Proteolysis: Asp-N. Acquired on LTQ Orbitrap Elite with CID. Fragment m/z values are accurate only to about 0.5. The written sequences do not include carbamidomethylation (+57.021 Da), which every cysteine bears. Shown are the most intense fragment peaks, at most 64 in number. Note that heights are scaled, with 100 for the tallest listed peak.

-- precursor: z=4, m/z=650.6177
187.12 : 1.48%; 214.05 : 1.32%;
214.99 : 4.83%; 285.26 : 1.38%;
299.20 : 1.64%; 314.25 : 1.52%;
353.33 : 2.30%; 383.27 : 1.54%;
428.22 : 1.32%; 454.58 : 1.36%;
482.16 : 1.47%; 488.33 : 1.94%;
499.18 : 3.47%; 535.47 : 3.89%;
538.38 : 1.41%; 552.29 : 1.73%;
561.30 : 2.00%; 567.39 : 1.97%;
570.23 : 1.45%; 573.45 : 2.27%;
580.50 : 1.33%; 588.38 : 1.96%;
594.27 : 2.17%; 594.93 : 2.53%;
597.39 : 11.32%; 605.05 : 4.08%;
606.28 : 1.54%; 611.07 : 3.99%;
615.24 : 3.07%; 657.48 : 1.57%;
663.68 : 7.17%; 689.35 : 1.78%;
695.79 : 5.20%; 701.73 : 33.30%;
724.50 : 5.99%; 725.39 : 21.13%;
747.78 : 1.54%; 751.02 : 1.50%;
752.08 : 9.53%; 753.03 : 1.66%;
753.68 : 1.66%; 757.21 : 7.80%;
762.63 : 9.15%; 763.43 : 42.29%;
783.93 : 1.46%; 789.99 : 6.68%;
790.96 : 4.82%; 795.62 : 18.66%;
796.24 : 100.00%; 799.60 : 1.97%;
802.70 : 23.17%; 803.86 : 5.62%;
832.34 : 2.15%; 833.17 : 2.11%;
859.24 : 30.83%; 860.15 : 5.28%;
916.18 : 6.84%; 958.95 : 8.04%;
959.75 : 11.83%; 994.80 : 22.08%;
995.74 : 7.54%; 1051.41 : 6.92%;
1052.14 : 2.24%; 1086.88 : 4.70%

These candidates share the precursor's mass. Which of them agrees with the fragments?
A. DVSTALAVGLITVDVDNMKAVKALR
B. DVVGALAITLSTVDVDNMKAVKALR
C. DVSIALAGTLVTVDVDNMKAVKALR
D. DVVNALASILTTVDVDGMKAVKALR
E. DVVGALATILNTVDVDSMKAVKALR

D, peptide DVVNALASILTTVDVDGMKAVKALR. The counts of b and y ions that match are 8 for A, 8 for B, 6 for C, 23 for D and 7 for E.

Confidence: secure, 99%
Ion assignments:
701.73 → y13 2+
752.08 → y14 2+
802.70 → y15 2+
535.47 → y15 3+
859.24 → y16 2+
958.95 → y18 2+
994.80 → y19 2+
1051.41 → y20 2+
1086.88 → y21 2+
796.24 → y23 3+
214.99 → b2
499.18 → b5